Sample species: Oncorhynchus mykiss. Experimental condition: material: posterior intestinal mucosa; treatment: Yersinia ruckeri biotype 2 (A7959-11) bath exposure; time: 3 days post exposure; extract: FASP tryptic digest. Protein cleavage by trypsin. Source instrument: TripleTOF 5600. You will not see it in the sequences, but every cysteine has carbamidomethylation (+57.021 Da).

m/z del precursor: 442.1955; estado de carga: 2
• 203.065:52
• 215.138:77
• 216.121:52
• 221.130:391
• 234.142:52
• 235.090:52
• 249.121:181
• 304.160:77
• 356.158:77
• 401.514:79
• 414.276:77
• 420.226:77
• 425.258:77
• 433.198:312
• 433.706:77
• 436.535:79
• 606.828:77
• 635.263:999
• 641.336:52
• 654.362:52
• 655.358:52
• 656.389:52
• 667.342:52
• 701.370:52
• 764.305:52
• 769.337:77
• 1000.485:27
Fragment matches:
| m/z | ion |
|---|---|
| 304.16 | y2+ |
| 433.20 | y3+ |
| 635.26 | y5+ |
| 249.12 | b2+ |
| 221.13 | a2+ |
| 203.07 | internal SD |
Call: TFSDEER
Match probability: 0.75
Next best: something else, 0.25